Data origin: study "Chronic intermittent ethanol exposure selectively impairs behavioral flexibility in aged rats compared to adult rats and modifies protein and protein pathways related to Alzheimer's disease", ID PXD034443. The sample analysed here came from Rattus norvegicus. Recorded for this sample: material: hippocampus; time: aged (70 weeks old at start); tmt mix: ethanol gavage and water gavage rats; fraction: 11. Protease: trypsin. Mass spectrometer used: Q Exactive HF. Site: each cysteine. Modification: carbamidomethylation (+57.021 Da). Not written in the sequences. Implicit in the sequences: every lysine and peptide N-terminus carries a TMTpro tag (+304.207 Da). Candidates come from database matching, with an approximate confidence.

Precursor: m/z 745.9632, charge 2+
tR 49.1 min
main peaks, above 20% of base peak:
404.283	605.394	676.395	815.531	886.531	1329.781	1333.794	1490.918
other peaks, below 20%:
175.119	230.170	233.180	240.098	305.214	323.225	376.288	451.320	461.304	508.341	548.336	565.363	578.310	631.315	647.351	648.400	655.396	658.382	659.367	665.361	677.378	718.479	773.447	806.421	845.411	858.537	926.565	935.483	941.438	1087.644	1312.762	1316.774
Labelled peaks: cleaved tag = 305.214 | a1 = 376.288 | b1 = 404.283 | y1 = 451.320 | b2 = 461.304 | y2 = 508.341 | b3 = 548.336 | y3 = 605.394 | a4 = 648.400 | b4-H2O = 658.382 | b4-NH3 = 659.367 | b4 = 676.395 | y4 = 718.479 | b5 = 773.447 | y5 = 815.531 | a6 = 858.537 | b6 = 886.531 | y6-NH3 = 926.565 | y8 = 1087.644 | precursor = 1490.918
Top candidate: VGSQPLPGK
P(correct): 99%
Chemical formula: C55[13C]14H117N13[15N]4O18
Calculated monoisotopic mass: 1489.9114 Da
Matched intensity: 68%
Species: Rattus norvegicus
Neutral mass: 1489.912 Da
Residues the ladder does not order: none